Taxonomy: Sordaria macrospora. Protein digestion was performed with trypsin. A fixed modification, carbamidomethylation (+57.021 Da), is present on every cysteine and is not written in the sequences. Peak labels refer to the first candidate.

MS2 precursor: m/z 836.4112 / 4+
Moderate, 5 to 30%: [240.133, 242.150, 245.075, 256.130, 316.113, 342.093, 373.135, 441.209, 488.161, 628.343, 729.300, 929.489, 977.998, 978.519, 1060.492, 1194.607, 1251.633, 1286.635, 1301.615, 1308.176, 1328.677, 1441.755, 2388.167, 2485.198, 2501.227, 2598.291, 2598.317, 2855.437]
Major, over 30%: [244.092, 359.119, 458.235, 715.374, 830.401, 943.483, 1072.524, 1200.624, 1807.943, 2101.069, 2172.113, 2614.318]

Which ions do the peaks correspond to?
242.150: IQ internal, 244.092: b2, 245.075: ED internal, 316.113: DEA internal, 342.093: b3-NH3, 359.119: b3, 373.135: DEAG internal, 441.209: y4-NH3, 458.235: y4, 488.161: b4, 628.343: y6, 715.374: y7, 729.300: b7, 830.401: y8, 943.483: y9, 1072.524: y10, 1200.624: y11, 1328.677: y12, 1441.755: y13, 2101.069: y18, 2172.113: y19, 2501.227: y22, 2614.318: y23, 2855.437: y26

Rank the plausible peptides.
NEDEAGILNSQAFFHDLIQKEIDSGIPADR
Conf.: 99%

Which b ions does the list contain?
b2, b3, b4 and b7.

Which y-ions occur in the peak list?
y4, y6, y7, y8, y9, y10, y11, y12, y13, y18, y19, y22, y23 and y26.

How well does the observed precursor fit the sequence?
The calculated value is m/z 836.4114, and the resulting error is -0.2 ppm.

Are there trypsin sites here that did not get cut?
1 left uncut: after K20.